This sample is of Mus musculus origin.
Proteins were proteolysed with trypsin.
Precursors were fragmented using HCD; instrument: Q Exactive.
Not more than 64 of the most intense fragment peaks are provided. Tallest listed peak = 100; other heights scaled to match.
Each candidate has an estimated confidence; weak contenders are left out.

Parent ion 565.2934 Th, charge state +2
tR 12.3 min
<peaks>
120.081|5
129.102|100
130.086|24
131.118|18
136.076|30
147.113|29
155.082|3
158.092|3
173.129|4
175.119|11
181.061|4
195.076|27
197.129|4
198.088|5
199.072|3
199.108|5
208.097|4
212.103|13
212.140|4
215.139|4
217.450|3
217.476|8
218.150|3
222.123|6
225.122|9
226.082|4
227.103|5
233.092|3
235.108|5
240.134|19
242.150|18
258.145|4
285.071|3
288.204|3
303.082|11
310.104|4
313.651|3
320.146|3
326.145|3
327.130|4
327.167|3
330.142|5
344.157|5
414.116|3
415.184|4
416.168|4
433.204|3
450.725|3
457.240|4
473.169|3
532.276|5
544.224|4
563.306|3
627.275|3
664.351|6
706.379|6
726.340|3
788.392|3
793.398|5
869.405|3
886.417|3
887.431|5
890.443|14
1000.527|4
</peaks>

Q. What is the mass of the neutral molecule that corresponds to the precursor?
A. 1128.572 Da [(m/z − 1.00728) × 2].

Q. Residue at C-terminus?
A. Lysine, symbol K.

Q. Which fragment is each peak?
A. 147.113 y1, 563.306 y5, 664.351 y6, 793.398 y7, 890.443 y8, 240.134 b2, 129.102 y1-H2O, 130.086 y1-NH3, 258.145 y2-H2O, 1000.527 y9-H2O, 222.123 b2-H2O, 212.140 a2, 415.184 internal PETS

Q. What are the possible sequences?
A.
  [Gln->pyro-Glu]-QKPETSSLEK	very strong

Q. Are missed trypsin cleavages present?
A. Zero.

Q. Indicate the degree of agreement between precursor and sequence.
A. Error in ppm: +5.3 (calculated m/z 565.2904).